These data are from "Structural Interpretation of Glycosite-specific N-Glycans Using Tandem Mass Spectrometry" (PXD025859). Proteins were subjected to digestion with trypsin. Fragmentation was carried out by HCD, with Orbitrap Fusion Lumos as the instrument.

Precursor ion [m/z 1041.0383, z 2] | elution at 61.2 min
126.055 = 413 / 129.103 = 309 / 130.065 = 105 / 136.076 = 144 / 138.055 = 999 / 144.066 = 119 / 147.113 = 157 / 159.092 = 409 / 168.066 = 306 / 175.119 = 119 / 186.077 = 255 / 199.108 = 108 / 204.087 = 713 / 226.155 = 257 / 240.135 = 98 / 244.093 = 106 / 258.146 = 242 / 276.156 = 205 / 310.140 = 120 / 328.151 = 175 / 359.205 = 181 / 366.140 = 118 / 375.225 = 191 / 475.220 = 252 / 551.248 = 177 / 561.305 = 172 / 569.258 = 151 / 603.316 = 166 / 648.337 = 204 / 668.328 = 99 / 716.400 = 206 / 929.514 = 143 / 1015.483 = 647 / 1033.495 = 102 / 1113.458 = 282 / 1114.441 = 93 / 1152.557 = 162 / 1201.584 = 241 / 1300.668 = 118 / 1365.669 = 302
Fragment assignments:
- y1 +K, 147.113
- y2 +Q[Deamidated], 276.156
- y3 +V, 375.225
- y4 +W, 561.305
- y5 +S, 648.337
- y10, 1152.557
- y13 +GGV, 1365.669
- b2 +KP, 226.155
- b5 +TEF, 603.316
- b6 +I, 716.400
- b9 +GGV, 929.514
- y1-H2O, 129.103
- y2-H2O, 258.146
- int PTE-H2O, 310.140
- int PTE, 328.151
- int PTEF, 475.220
- imm. W, 159.092
Best match: KPTEFIGGVSSTTQSWVQ[Deamidated]K, 0.99
Modifications: deamidation on Q18
Formula: C93H145N23O31
Calculated monoisotopic mass: 2080.0477 Da
Precursor error: +6.9 ppm
Share of listed intensity explained: 39%
Bond coverage: 9 of 18
Organism: Mus musculus
Measured neutral mass: 2080.062 Da